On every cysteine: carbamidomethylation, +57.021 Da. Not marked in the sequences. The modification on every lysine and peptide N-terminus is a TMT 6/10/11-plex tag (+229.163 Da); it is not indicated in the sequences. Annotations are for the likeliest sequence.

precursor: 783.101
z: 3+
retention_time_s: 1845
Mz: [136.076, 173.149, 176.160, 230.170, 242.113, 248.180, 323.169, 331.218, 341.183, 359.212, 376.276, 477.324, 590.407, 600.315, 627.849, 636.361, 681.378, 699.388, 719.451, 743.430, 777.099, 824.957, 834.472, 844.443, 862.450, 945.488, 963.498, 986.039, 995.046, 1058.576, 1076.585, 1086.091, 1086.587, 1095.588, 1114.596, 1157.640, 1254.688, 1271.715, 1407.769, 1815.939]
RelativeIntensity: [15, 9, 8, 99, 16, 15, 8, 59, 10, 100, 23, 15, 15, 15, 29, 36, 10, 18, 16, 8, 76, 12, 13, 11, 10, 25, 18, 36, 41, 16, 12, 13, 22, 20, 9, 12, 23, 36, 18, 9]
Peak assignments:
359.212 → b1+
230.170 → cleaved tag
777.099 → precursor-H2O+++
331.218 → a1+
995.046 → y15++
1271.715 → y9+
986.039 → y15-H2O++
636.361 → y9++
627.849 → y9-NH3++
945.488 → b6-H2O+
376.276 → y1+
1254.688 → y9-NH3+
699.388 → b4+
963.498 → b6+
719.451 → y4+
1058.576 → b7-H2O+
242.113 → int. P(+15.99)Q
600.315 → b3+
136.076 → immonium Y
477.324 → y2+
590.407 → y3+
834.472 → y5+
1076.585 → b7+
824.957 → y12++
1157.640 → y8-NH3+
844.443 → b5-H2O+
341.183 → int. P(+15.99)QV
681.378 → b4-H2O+
862.450 → b5+
743.430 → y11++
Candidates, best first:
* EP(+15.99)QVYTLPPSRDELTK, medium
Observed mass: 2346.281 Da

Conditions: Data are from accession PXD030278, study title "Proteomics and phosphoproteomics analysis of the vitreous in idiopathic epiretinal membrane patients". The sample analysed here came from Homo sapiens. Sample details: material: vitreous humor. Proteins were cut into peptides with trypsin. MS/MS on Orbitrap Exploris 480, fragmentation by HCD.